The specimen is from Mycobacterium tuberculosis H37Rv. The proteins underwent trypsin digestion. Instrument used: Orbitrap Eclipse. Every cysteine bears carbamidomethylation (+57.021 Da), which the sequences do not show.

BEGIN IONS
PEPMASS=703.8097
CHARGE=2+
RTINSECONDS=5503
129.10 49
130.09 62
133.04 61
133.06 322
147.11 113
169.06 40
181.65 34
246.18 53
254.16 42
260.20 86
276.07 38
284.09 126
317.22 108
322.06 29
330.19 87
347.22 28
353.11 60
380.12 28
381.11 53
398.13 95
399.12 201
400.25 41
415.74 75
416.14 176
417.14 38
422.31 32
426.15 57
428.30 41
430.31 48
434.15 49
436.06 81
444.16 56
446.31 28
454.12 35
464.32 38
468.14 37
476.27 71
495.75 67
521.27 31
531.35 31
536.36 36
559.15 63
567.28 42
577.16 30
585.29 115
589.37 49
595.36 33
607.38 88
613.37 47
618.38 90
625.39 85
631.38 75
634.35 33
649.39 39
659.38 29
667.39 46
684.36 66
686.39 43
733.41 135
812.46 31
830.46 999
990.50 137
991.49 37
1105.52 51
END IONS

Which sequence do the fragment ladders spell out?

The precursor m/z of 703.8097 at charge 2+ translates to a neutral mass of 1405.605 Da.

Stepping through the y ions from the C-terminus, beginning from water plus a proton (19.018):
y1 147.11: +128.09 = K
y2 246.18: +99.07 = V
y3 317.22: +71.04 = A
y4 430.31: +113.09 = L/I
y5 531.35: +101.04 = T
y6 618.38: +87.03 = S
y7 733.41: +115.03 = D
y8 830.46: +97.05 = P
y9 990.50: +160.04 = C(+57.02)
y10 1105.52: +115.02 = D
Last y ion to MH+: 301.09 = possibly D + W

From these steps alone: <gap 301.09>DCPDSTLAVK. Read L as L or I.

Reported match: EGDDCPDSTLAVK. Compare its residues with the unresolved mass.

301.09 Da is EGD, whose residues add up to 301.091.
Total: 1405.603 Da calculated, 1405.605 Da from the precursor.

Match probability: 0.99
Ion assignments: y8 830.46 | b4-18 399.12 | y9 990.50 | y7 733.41 | b3-18 284.09 | int(PDSTLA) 585.29 | y1 147.11 | y3 317.22 | y6 618.38 | y8^2+ 415.74 | y9^2+ 495.75 | b5-18 559.15 | y1-17 130.09 | immonium C(cam) 133.04 | y2 246.18 | y10 1105.52 | y1-18 129.10 | y4 430.31 | b2-18 169.06 | int(DC) 276.07 | y8-18 812.46 | y5 531.35 | b5 577.16